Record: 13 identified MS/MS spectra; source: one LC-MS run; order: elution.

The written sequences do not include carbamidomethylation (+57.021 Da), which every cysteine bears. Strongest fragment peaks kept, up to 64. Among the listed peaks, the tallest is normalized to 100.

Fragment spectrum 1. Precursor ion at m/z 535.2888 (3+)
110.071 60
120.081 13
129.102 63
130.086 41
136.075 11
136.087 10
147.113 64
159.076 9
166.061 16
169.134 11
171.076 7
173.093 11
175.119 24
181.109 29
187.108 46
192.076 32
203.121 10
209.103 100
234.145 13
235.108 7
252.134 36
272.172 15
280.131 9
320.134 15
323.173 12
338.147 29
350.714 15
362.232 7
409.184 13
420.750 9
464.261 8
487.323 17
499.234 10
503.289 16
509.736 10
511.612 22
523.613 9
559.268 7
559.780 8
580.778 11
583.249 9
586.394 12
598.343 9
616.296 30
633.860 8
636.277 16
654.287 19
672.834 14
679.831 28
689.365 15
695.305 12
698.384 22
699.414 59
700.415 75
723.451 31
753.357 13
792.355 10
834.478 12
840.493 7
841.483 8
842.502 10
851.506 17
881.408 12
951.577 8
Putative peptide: AHEASSAVQHVNLLK
Confidence in the match: 99%
Other possibilities: none found
Mods: none
Calculated mass: 1602.8478 Da
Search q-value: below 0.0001
Order taken from the database: none
Marked peaks: 110.071 imm(H) | 129.102 y1-H2O | 130.086 y1-NH3 | 147.113 y1 | 159.076 AS internal | 181.109 a2 | 209.103 b2 | 320.134 b3-H2O | 338.147 b3 | 362.232 y6++ | 409.184 b4 | 464.261 VQHV internal | 487.323 y4 | 509.736 b10++ | 511.612 y14+++ | 559.268 b11++ | 583.249 b6 | 586.394 y5 | 598.343 y11++ | 616.296 b12++ | 633.860 y12++ | 636.277 b7-H2O | 654.287 b7 | 672.834 b13++ | 689.365 y13-H2O++ | 698.384 y13++ | 723.451 y6 | 753.357 b8 | 834.478 y7-NH3 | 851.506 y7 | 881.408 b9

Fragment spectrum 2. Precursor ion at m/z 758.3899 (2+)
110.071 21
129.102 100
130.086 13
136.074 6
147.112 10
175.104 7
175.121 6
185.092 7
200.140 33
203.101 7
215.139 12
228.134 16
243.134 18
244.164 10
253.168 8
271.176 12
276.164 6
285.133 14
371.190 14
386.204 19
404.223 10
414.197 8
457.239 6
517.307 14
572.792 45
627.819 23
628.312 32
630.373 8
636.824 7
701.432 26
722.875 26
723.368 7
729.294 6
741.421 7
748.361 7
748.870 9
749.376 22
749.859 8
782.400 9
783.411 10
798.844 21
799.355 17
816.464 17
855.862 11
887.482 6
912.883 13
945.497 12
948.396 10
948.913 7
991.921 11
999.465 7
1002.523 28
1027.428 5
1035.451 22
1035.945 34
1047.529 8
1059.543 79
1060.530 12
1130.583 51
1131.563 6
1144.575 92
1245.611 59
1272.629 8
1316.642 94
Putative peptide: AKADAGGEDAILQTR
Confidence in the match: 99%
Other possibilities: none found
Mods: none
Calculated mass: 1514.7689 Da
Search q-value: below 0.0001
Order taken from the database: A10-I11
Marked peaks: 175.121 y1 | 200.140 b2 | 253.168 b3-H2O | 271.176 b3 | 276.164 y2 | 386.204 b4 | 404.223 y3 | 457.239 b5 | 517.307 y4 | 701.432 y6 | 722.875 y14++ | 749.376 parent-H2O++ | 816.464 y7 | 945.497 y8 | 999.465 b11 | 1002.523 y9 | 1059.543 y10 | 1130.583 y11 | 1245.611 y12 | 1316.642 y13

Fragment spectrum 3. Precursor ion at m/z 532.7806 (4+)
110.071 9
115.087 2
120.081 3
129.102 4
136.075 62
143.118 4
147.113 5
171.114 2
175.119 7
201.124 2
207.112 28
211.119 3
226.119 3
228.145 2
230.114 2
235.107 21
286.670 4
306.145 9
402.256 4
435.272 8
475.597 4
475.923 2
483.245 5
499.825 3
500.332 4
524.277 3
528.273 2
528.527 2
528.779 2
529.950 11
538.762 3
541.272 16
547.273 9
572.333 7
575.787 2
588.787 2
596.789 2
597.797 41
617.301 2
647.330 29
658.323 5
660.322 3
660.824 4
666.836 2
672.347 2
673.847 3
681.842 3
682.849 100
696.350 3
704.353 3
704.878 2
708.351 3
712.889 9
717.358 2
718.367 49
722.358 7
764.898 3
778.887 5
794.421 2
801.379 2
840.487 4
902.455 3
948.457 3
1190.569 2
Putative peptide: ARPTDYPTREQQLHFIR
Confidence in the match: 99%
Other possibilities: none found
Mods: none
Calculated mass: 2127.0974 Da
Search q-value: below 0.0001
Order taken from the database: A1-R2, P3-D5, T8-Q11, F15-I16
Marked peaks: 110.071 imm(H) | 120.081 imm(F) | 136.075 imm(Y) | 175.119 y1 | 211.119 b2-NH3 | 228.145 b2 | 286.670 y4++ | 435.272 y3 | 475.597 y11+++ | 528.273 parent-H2O++++ | 528.527 parent-NH3++++ | 528.779 parent-NH3++++ isotope | 529.950 y12+++ | 541.272 b5 | 572.333 y4 | 658.323 b11++ | 712.889 y11++ | 722.358 b12++ | 778.887 b13++ | 794.421 y12++ | 801.379 b7

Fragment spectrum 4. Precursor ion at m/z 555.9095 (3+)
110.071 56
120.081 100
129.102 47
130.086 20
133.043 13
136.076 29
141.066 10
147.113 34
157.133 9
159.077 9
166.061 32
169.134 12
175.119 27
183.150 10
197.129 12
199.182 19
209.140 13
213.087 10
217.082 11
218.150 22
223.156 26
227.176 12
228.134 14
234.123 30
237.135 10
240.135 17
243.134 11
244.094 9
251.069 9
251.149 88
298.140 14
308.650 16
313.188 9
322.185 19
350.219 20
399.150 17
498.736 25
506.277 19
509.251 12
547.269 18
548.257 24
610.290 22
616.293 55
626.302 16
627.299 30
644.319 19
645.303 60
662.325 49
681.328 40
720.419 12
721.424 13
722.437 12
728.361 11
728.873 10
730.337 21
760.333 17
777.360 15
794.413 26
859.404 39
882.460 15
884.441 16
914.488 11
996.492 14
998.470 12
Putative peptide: GTVCAANDFNPDADAK
Confidence in the match: 90%
Other possibilities: none found
Mods: only the fixed ones
Calculated mass: 1664.7100 Da
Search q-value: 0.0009
Order taken from the database: G1-T2, V3-F9, P11-D14
Marked peaks: 120.081 imm(F) | 129.102 y1-H2O | 130.086 y1-NH3 | 133.043 imm(C(cam)) | 141.066 b2-H2O | 147.113 y1 | 159.077 b2 | 218.150 y2 | 240.135 b3-H2O | 308.650 y6++ | 399.150 PDAD internal | 616.293 y6 | 730.337 y7

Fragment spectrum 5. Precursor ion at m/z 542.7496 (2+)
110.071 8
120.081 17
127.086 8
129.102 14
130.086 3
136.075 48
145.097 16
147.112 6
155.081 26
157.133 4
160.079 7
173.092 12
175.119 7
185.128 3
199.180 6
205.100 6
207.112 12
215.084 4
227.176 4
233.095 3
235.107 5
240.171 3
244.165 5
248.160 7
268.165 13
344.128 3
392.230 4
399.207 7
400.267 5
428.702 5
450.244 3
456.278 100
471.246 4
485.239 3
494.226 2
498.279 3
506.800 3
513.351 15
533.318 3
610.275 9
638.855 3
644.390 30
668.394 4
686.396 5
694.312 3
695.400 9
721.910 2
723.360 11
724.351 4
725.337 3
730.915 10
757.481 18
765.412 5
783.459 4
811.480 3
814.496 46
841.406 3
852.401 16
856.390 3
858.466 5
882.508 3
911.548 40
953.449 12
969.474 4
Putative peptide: MTELCFQR
Confidence in the match: 90%
Other possibilities: none found
Mods: only the fixed ones
Calculated mass: 1083.4841 Da
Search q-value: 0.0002
Order taken from the database: F6-Q7
Marked peaks: 120.081 imm(F) | 175.119 y1 | 205.100 a2 | 215.084 b2-H2O | 233.095 b2 | 344.128 b3-H2O | 450.244 y3 | 610.275 y4 | 723.360 y5 | 852.401 y6 | 953.449 y7

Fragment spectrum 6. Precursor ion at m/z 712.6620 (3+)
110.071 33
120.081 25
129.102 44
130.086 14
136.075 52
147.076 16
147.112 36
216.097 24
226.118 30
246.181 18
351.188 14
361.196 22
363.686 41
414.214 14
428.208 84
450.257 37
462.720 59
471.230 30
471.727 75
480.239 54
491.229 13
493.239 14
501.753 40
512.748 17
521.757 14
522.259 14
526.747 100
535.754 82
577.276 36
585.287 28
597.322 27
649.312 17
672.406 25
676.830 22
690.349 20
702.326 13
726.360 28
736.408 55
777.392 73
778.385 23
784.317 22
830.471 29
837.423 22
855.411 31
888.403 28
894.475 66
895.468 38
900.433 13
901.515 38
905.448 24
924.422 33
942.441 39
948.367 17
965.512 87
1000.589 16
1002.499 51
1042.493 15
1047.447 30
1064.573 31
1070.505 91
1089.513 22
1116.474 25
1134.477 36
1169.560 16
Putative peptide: SSYSSQHGGGVSPQSLSEWR
Confidence in the match: 90%
Other possibilities: none found
Mods: none
Calculated mass: 2134.9668 Da
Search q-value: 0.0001
Order taken from the database: S1-G10, S17-E18, W19-R20
Marked peaks: 110.071 imm(H) | 136.075 imm(Y) | 147.076 a2 | 361.196 y2 | 493.239 y8-NH3++ | 501.753 y8++ | 577.276 y4 | 690.349 y5 | 777.392 y6 | 888.403 b18++ | 905.448 y7 | 948.367 b10 | 1002.499 y8 | 1047.447 b11 | 1089.513 y9 | 1116.474 b12-H2O | 1134.477 b12

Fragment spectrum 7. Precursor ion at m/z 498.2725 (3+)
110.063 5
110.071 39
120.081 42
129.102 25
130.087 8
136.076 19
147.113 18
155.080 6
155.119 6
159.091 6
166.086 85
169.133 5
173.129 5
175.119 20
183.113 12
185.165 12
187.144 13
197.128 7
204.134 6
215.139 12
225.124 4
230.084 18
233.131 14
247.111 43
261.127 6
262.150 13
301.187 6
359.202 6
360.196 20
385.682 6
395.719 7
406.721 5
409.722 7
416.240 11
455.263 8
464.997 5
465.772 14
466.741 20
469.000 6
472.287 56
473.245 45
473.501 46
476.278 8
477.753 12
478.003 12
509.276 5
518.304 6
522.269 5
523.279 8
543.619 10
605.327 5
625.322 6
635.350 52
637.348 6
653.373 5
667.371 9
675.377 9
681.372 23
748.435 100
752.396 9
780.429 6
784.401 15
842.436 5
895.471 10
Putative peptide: FRTLYHNLFGPK
Confidence in the match: 99%
Other possibilities: none found
Mods: none
Calculated mass: 1491.7987 Da
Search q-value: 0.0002
Order taken from the database: F1-L4
Marked peaks: 110.071 imm(H) | 120.081 imm(F) | 129.102 y1-H2O | 130.087 y1-NH3 | 136.076 imm(Y) | 147.113 y1 | 301.187 y3 | 406.721 y7++ | 409.722 b6++ | 466.741 b7++ | 518.304 b4 | 523.279 b8++ | 625.322 b10++ | 653.373 a5 | 675.377 y6 | 681.372 b5

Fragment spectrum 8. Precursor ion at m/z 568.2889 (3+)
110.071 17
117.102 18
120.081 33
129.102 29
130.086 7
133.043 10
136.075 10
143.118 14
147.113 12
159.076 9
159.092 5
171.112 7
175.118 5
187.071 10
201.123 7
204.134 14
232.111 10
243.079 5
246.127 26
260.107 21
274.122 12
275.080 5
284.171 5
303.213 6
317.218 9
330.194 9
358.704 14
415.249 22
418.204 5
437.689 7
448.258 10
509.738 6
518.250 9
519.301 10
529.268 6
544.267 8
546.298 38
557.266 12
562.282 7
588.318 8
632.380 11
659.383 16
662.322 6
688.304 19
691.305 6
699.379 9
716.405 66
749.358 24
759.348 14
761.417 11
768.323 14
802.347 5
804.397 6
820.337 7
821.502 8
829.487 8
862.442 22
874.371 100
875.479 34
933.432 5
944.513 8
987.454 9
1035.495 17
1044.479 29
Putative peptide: DADRVMADLGLNERK
Confidence in the match: 99%
Other possibilities: none found
Mods: none
Calculated mass: 1701.8468 Da
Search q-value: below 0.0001
Order taken from the database: D1-A2, D3-V5, N12-E13
Marked peaks: 129.102 y1-H2O | 130.086 y1-NH3 | 143.118 LG-CO internal | 147.113 y1 | 159.076 a2 | 171.112 LG internal | 187.071 b2 | 303.213 y2 | 330.194 y5++ | 358.704 y6++ | 415.249 y7++ | 437.689 b8++ | 529.268 y4-NH3 | 546.298 y4 | 557.266 b5 | 562.282 parent-H2O+++ | 659.383 y5 | 688.304 b6 | 699.379 y6-NH3 | 716.405 y6 | 759.348 b7 | 829.487 y7 | 874.371 b8 | 944.513 y8 | 987.454 b9 | 1044.479 b10
Looks chimeric with: VCNELAMLGK/2 at m/z 567.79, with 204.134 y2 | 260.107 b2 | 317.218 y3 | 448.258 y4 | 632.380 y6 | 761.417 y7 | 1035.495 y9

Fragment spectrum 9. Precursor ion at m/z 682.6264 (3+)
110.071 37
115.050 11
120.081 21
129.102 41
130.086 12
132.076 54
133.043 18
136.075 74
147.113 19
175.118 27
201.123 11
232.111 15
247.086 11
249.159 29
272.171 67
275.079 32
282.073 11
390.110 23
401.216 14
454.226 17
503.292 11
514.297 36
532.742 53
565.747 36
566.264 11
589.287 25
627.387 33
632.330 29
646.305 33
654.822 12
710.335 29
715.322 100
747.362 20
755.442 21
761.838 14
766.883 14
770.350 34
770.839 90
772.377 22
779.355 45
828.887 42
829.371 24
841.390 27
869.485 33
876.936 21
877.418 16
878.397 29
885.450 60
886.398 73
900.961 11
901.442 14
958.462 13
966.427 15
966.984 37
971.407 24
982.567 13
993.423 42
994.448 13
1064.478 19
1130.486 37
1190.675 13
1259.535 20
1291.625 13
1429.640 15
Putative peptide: NCDVQGLEHDMDEINTR
Confidence in the match: 99%
Other possibilities: none found
Mods: only the fixed ones
Calculated mass: 2044.8579 Da
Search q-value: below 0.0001
Order taken from the database: G6-L7, I14-T16
Marked peaks: 110.071 imm(H) | 133.043 imm(C(cam)) | 175.118 y1 | 247.086 a2 | 275.079 b2 | 390.110 b3 | 503.292 y4 | 565.747 y9++ | 632.330 y5 | 715.322 y12++ | 747.362 y6 | 770.350 y13-H2O++ | 770.839 y13-NH3++ | 779.355 y13++ | 828.887 y14++ | 878.397 y7 | 886.398 y15++ | 966.427 y16++ | 993.423 y8 | 1130.486 y9 | 1259.535 y10 | 1429.640 y12
Looks chimeric with: LYSDRHYELNQLLEPR/3 at m/z 682.68, with 272.171 y2 | 401.216 y3 | 514.297 y4 | 755.442 y6 | 772.377 b6 | 869.485 y7 | 982.567 y8 | 1064.478 b8

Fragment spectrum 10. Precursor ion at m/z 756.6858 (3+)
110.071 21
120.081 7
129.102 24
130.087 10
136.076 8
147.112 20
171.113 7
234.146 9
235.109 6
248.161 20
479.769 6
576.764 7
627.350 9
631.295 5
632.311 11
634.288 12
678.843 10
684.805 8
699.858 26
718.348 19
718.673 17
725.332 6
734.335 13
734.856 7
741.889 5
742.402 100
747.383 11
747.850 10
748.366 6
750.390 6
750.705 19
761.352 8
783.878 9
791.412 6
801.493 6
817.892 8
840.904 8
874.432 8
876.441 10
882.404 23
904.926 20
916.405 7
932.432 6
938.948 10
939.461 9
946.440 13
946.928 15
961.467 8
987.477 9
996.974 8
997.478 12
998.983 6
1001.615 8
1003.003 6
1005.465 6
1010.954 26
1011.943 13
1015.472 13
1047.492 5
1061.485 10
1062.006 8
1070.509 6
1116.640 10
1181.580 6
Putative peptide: DRFSAAVEECRAELEQETK
Confidence in the match: 99%
Other possibilities: none found
Mods: only the fixed ones
Calculated mass: 2267.0488 Da
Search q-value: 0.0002
Order taken from the database: F3-V7, C10-A12
Marked peaks: 120.081 imm(F) | 129.102 y1-H2O | 130.087 y1-NH3 | 147.112 y1 | 248.161 y2 | 631.295 b6-NH3 | 632.311 y10++ | 718.348 y18+++ | 747.383 b7 | 750.705 parent-H2O+++ | 761.352 b13++ | 817.892 b14++ | 876.441 y7 | 882.404 b15++ | 946.440 b16++ | 987.477 b9-H2O | 998.983 y17++ | 1005.465 b9 | 1010.954 b17++ | 1061.485 b18++

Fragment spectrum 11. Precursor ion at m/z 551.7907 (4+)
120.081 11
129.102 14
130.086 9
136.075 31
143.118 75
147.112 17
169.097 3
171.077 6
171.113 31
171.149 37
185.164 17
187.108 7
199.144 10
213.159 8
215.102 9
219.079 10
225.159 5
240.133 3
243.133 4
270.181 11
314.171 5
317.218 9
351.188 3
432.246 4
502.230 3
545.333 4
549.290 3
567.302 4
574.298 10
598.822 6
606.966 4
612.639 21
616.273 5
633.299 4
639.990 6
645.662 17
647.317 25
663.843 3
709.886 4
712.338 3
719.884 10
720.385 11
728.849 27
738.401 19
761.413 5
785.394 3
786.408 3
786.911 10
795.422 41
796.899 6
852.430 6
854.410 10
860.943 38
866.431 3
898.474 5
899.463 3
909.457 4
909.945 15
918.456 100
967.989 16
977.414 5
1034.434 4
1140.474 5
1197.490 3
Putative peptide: GLVVDMNGFEEERRLAQLK
Confidence in the match: 90%
Other possibilities: none found
Mods: none
Calculated mass: 2203.1419 Da
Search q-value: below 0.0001
Order taken from the database: G1-L2, F9-L18
Marked peaks: 120.081 imm(F) | 129.102 y1-H2O | 130.086 y1-NH3 | 143.118 a2 | 147.112 y1 | 171.113 b2 | 171.149 VV-CO internal | 185.164 LV-CO internal | 187.108 VD-CO internal | 199.144 VV internal | 213.159 LV internal | 215.102 VD internal | 270.181 b3 | 314.171 VVD internal | 574.298 y14+++ | 612.639 y15+++ | 645.662 y16+++ | 709.886 y11++ | 712.338 b7-NH3 | 738.401 y12++ | 786.911 y13-NH3++ | 795.422 y13++ | 852.430 y14-NH3++ | 860.943 y14++ | 909.457 y15-H2O++ | 909.945 y15-NH3++ | 918.456 y15++ | 967.989 y16++

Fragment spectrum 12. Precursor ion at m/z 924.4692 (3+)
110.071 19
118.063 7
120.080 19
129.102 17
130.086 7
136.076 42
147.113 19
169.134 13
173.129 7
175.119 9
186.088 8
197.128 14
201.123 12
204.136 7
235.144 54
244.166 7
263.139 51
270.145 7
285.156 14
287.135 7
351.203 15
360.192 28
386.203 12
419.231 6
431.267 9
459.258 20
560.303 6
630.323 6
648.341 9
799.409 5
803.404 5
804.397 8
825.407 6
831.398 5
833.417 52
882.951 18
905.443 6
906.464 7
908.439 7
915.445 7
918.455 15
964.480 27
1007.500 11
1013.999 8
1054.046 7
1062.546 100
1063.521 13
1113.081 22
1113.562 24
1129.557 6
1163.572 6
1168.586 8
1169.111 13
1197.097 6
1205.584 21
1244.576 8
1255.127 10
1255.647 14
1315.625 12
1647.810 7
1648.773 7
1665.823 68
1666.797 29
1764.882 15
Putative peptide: YVVGQTPVYVPYEIRVQAENDFGK
Confidence in the match: 99%
Other possibilities: none found
Mods: none
Calculated mass: 2770.3966 Da
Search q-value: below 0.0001
Order taken from the database: Y1-V2, P11-I14, R15-D21
Marked peaks: 120.080 imm(F) | 129.102 y1-H2O | 130.086 y1-NH3 | 136.076 imm(Y) | 147.113 y1 | 169.134 PV-CO internal | 186.088 GQ internal | 197.128 PV internal | 204.136 y2 | 235.144 a2 | 263.139 b2 | 285.156 VGQ internal | 287.135 GQT internal | 351.203 y3 | 360.192 PVY internal | 386.203 VGQT internal | 419.231 b4 | 459.258 PVYV internal | 630.323 b6-H2O | 648.341 b6 | 833.417 y14++ | 882.951 y15++ | 918.455 parent-H2O+++ | 964.480 y16++ | 1007.500 b9 | 1013.999 y17++ | 1054.046 y18-NH3++ | 1062.546 y18++ | 1113.081 y19++ | 1163.572 y10 | 1168.586 y20-NH3++ | 1197.097 y21-NH3++ | 1205.584 y21++ | 1255.127 y22++ | 1647.810 y14-H2O | 1648.773 y14-NH3 | 1665.823 y14 | 1764.882 y15

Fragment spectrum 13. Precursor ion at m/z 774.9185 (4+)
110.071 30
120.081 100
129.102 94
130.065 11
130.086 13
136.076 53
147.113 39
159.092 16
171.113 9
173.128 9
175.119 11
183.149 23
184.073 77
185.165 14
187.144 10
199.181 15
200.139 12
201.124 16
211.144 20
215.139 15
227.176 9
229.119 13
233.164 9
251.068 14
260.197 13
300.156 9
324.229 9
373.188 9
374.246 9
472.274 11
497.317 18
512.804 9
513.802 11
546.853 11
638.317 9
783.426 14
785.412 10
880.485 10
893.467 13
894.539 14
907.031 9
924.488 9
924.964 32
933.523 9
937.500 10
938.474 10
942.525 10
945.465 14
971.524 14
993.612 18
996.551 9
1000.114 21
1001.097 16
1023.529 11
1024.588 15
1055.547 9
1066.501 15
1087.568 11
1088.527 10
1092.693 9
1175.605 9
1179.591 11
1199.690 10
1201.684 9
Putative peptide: ILRVAPPFVVVYLIYTWGNQEFEQSK
Confidence in the match: 90%
Other possibilities: none found
Mods: none
Calculated mass: 3095.6484 Da
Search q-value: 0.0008
Order taken from the database: R3-P7, V11-E21, F22-S25
Marked peaks: 120.081 imm(F) | 129.102 y1-H2O | 130.086 y1-NH3 | 136.076 imm(Y) | 147.113 y1 | 159.092 imm(W) | 199.181 a2 | 227.176 b2 | 233.164 b4-NH3++ | 374.246 b7++ | 497.317 b9++ | 546.853 b10++ | 638.317 y5 | 894.539 b8 | 993.612 b9 | 1092.693 b10 | 1175.605 y19++

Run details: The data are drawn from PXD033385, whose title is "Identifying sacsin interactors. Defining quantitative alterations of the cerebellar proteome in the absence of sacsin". The study's record names Homo sapiens and Mus musculus. The sample: strain: C57BL/6; material: cerebellum; genotype: wild type; extract: whole tissue lysate (8 M urea); method: Orbitrap Exploris 480. Proteins were digested with trypsin. Fragmentation technique: HCD.